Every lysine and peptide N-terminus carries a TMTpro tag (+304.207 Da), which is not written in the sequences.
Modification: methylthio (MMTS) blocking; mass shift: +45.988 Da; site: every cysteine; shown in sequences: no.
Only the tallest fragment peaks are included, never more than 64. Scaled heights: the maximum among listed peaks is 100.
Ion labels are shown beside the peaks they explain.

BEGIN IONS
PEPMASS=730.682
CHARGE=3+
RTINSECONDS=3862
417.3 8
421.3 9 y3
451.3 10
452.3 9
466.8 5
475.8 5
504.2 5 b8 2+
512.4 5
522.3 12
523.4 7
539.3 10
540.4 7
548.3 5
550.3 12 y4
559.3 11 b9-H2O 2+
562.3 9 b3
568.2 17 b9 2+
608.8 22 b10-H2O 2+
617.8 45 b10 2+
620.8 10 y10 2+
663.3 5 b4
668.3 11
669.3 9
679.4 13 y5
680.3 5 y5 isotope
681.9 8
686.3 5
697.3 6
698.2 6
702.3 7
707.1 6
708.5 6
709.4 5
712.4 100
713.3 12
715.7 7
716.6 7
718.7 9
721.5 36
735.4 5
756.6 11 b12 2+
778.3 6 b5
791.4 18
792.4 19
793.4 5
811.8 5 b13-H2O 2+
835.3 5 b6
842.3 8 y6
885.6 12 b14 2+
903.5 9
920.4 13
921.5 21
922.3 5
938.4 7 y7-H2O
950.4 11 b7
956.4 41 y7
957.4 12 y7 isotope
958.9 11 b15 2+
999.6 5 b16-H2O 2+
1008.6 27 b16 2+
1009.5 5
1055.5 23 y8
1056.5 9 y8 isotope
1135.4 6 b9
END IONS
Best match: AADTDGDGQVNYEEFVR 0.99
Mods: only the fixed ones | Calculated mass: 2189.0197 Da | From protein: Calmodulin-like protein 3 (CALML3, P27482) | Protein's organism: Homo sapiens | Neutral mass: 2189.024 Da

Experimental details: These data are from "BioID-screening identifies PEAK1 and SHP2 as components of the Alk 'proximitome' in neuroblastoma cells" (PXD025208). Sample species: Homo sapiens. Sample conditions: strain: neuroblastoma cell line expressing inducible ALK-BirA*; material: cells; extract: streptavidin pull-down of biotinylated proteins. The digesting enzyme was trypsin. MS2 spectra: CID, acquired on Orbitrap Fusion Lumos. Expect fragment mass errors of up to 0.5 m/z.